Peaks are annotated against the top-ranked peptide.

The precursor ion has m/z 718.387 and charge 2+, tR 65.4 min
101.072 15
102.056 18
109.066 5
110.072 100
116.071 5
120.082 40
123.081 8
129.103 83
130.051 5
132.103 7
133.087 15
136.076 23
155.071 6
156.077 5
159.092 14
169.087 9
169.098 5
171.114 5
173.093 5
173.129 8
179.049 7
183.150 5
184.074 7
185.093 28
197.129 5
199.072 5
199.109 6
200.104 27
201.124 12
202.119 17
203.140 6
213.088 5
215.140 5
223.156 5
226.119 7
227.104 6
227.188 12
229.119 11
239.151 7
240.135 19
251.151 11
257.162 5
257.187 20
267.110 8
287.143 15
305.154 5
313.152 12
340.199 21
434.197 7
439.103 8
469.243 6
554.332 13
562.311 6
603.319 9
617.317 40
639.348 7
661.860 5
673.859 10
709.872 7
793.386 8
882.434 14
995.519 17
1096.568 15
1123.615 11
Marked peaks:
- y2 +LA, 203.140
- y3 +H, 340.199
- y4 +E, 469.243
- y6 +GL, 639.348
- y8 +NE, 882.434
- y9 +I, 995.519
- y10 +K, 1123.615
- y10++, 562.311
- y12++ +AQ, 661.860
- b2 +(+42.01)-AA, 185.093
- b3 +Q, 313.152
- b5 +KI, 554.332
- b10, 1096.568
- b11++ +H, 617.317
- b12++ +L, 673.859
- precursor-NH3++, 709.872
- immonium Q, 101.072
- immonium E, 102.056
- immonium H, 110.072
ID: (+42.01)-AAQKINEGLEHLA (confidence 99%)
Elemental formula: C62H102N18O21
Monoisotopic mass: 1434.7467 Da
Intensity explained: 41%
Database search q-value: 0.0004
Protein: Gamma-soluble NSF attachment protein (Napg, Q9CWZ7)
Protein positions: 2-14
Taxon: Mus musculus
Residues the ladder does not order: N6-E7, G8-L9

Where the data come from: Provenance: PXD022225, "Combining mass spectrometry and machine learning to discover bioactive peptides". This sample is of Mus musculus origin. Experimental condition: material: brain; strain: C57BL/KS; genotype: Lepr db/+; health: lean control; time: age 15 weeks. The peptides under study were measured in the absence of a protease digestion step. Fragmentation technique: HCD.